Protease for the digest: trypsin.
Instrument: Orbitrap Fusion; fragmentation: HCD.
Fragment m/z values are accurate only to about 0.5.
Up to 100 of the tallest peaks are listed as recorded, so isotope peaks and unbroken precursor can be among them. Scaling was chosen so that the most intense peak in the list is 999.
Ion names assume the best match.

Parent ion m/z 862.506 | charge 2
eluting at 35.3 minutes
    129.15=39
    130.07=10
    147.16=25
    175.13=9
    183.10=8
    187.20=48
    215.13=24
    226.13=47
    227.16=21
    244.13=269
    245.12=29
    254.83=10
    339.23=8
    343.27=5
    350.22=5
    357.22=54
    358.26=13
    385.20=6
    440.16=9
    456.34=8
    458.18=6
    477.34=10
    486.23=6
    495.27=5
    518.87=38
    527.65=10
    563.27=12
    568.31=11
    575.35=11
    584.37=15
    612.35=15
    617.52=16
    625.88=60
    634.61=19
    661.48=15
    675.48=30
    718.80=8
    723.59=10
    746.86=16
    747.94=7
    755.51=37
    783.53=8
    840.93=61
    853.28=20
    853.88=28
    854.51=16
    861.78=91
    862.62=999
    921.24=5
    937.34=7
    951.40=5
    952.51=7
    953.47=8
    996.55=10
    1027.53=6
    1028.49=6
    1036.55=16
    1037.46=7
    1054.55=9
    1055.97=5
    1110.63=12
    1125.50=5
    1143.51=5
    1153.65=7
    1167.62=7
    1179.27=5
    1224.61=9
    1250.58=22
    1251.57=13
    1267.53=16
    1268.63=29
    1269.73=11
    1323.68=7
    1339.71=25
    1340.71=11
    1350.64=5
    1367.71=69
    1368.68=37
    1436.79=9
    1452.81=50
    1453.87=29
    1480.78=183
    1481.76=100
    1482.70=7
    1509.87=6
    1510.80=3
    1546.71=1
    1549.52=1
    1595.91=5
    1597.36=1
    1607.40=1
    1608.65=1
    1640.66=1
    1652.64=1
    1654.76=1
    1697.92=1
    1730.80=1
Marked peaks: 129.15 (y1-18); 147.16 (y1); 187.20 (a2); 215.13 (b2); 226.13 (y2-18); 244.13 (y2); 339.23 (y3-18); 357.22 (y3); 358.26 (y3 iso1); 456.34 (y4); 625.88 (b12-18^2+); 675.48 (b13-18^2+); 783.53 (b7); 996.55 (b9); 1110.63 (b10); 1167.62 (b11); 1250.58 (b12-18); 1268.63 (b12); 1269.73 (b12 iso1); 1339.71 (a13); 1367.71 (b13); 1368.68 (b13 iso1); 1452.81 (a14); 1480.78 (b14); 1481.76 (b14 iso1); 1509.87 (y14); 1510.80 (y14 iso1)
Plausible peptides:
1. TLPLRTTVNNGTVLPK (99%)
Molecular formula: C76H134N22O23
Theoretical neutral mass: 1722.9992 Da
Bonds covered: 9 of 15
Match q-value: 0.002
From protein: Echinoderm microtubule-associated protein-like 1 (Eml1, Q05BC3)
Location: 90-105
Protein's organism: Mus musculus
Observed mass: 1722.997 Da